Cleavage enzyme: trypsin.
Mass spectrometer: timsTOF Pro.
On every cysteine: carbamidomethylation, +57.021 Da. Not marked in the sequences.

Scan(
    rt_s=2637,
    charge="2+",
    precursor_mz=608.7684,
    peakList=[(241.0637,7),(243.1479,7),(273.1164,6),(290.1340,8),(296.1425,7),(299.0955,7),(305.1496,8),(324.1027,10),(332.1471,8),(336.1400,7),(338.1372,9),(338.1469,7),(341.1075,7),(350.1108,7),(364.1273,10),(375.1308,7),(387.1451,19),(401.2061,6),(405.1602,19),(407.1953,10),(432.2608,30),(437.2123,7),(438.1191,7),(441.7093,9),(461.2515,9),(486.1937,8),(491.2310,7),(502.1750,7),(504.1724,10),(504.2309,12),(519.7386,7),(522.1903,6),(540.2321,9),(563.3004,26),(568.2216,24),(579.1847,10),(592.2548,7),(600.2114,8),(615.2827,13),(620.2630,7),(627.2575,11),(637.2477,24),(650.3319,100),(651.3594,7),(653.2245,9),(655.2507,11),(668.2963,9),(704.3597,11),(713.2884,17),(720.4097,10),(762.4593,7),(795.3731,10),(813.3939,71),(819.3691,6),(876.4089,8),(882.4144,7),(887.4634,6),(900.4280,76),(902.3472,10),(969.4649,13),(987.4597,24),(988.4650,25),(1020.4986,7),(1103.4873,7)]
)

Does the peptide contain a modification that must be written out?
No, none to report.

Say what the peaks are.
299.0955 b4-H2O
338.1372 internal-SSY
387.1451 internal-SMW-H2O
405.1602 internal-SMW
432.2608 y3
441.7093 y7-H2O++
504.2309 internal-SMWV
563.3004 y4
568.2216 internal-YSMW
650.3319 y5
813.3939 y6
882.4144 y7-H2O
900.4280 y7
987.4597 y8
988.4650 y8 isotope

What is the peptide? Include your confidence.
1. GGDSSYSMWVK (confidence 99%)

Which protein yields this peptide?
Complement component 5 (c5, A0A8C9XJE4, Sander lucioperca), residues 1074 to 1084.